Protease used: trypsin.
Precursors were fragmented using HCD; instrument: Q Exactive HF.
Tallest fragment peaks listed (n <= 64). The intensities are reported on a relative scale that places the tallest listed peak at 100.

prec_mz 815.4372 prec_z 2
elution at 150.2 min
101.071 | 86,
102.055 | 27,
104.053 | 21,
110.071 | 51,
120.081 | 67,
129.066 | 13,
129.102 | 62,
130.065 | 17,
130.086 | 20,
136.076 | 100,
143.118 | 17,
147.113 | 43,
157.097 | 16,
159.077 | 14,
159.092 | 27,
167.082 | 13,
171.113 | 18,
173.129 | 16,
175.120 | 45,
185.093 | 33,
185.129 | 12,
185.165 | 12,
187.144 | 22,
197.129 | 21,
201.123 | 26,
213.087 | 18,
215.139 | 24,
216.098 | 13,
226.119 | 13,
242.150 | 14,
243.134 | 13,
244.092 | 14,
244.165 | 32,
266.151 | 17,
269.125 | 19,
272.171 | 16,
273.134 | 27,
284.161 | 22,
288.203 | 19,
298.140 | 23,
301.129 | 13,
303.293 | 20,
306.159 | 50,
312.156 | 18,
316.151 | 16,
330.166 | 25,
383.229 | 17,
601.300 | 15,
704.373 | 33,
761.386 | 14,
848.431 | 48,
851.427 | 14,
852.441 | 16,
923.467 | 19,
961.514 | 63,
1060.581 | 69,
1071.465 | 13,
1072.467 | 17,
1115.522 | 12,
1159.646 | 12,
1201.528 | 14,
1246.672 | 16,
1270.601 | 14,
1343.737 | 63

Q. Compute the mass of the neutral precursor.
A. The calculation (m/z − 1.00728) × 2 returns 1628.860 Da.

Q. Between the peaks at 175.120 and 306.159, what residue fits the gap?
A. The observed gap, 131.039, agrees with the residue mass of methionine (M), 131.040.

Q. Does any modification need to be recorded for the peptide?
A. None.

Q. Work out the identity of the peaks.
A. 175.120 y1, 306.159 y2, 848.431 y7, 961.514 y8, 1060.581 y9, 1159.646 y10, 1246.672 y11, 1343.737 y12, 159.077 b2, 269.125 b3-H2O, 852.441 b9-NH3, 266.151 PSV-H2O internal, 284.161 PSV internal, 383.229 PSVV internal, 101.071 Imm-Q, 104.053 Imm-M

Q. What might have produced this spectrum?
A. ASQPSVVISQVIDMR - very strong, 99%

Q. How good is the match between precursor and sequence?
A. theoretical_mz=815.4351; error=+2.6 ppm.

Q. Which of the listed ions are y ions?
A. y1, y2, y7, y8, y9, y10, y11 and y12.